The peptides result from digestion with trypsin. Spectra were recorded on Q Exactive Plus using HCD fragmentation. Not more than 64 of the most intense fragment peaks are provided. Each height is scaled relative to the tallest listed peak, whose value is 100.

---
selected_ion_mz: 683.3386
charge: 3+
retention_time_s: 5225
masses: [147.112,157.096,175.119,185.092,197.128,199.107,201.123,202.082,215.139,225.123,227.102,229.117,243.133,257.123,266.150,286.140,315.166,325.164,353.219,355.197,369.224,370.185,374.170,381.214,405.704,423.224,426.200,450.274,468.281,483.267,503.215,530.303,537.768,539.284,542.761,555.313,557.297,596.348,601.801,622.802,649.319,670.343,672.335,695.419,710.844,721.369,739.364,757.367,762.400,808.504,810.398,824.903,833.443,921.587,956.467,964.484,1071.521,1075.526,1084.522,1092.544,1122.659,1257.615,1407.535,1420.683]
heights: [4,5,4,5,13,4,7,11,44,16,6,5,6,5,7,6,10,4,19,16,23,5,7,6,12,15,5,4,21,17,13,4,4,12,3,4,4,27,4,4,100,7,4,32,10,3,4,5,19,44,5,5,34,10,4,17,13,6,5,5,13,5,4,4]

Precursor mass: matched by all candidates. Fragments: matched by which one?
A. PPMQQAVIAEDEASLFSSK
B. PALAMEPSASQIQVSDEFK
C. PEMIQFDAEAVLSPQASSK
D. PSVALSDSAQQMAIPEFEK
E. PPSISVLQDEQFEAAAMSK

D; PSVALSDSAQQMAIPEFEK. Per candidate, the matched b and y ions number 1 for A, 3 for B, 2 for C, 16 for D and 1 for E.

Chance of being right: 99%
Identified fragments: 147.11 y1+, 157.10 a2+, 185.09 b2+, 199.11 internal-PE-CO, 201.12 internal-LS, 227.10 internal-PE, 257.12 internal-QQ, 266.15 b3-H2O+, 325.16 y5++, 355.20 b4+, 374.17 internal-PEF, 423.22 y3+, 450.27 b5-H2O+, 468.28 b5+, 503.22 internal-PEFE, 537.77 y9-H2O++, 555.31 b6+, 601.80 y10-H2O++, 649.32 y5+, 670.34 b7+, 739.36 b8-H2O+, 757.37 b8+, 762.40 y6+, 810.40 b9-H2O+, 833.44 y7+, 956.47 b10+, 964.48 y8+, 1075.53 y9-NH3+, 1084.52 b11+, 1092.54 y9+